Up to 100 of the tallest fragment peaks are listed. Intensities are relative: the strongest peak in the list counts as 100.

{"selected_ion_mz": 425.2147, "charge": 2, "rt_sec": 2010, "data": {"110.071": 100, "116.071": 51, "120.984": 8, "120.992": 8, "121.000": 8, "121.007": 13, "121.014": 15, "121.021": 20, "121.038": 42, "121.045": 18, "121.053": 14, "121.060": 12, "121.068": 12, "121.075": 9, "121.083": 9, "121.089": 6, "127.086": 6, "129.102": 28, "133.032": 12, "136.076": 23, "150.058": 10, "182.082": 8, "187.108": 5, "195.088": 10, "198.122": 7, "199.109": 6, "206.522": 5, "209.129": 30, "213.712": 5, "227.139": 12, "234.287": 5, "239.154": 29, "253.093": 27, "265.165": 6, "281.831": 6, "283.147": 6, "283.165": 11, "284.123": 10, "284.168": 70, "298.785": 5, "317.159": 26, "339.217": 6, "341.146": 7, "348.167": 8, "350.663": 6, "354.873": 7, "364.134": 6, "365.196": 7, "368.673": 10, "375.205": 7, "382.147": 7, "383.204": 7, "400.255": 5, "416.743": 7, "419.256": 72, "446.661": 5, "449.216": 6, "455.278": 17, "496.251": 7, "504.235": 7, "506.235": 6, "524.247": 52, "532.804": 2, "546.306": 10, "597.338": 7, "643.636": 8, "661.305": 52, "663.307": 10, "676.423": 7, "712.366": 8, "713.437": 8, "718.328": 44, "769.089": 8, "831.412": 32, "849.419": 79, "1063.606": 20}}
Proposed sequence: HDTLGHGL, 99%
PTMs: none; Calculated monoisotopic mass: 848.4141 Da; Error: +0.9 ppm; Cleavages seen: 6 of 7; Protein match: LIM domain kinase 1 (LIMK1, P53667); Residues: 259-266; Measured neutral mass: 848.415 Da
What each peak is: 110.071 immonium H | 253.093 b2 | 350.663 b7-H2O²⁺ | 365.196 y4-H2O | 383.204 y4 | 449.216 b4-H2O | 496.251 a5 | 506.235 b5-H2O | 524.247 b5 | 597.338 y6 | 661.305 b6 | 712.366 y7 | 718.328 b7 | 849.419 precursor

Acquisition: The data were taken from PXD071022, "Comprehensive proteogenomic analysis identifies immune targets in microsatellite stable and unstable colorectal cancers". The sample derives from Homo sapiens. Experimental condition: material: primary tumor tissue (large intestine); clinical group: colorectal adenocarcinoma; extract: HLA class I peptides (W6/32 immunoprecipitation). The workflow contained no protease digestion step. Instrument used: Orbitrap Ascend.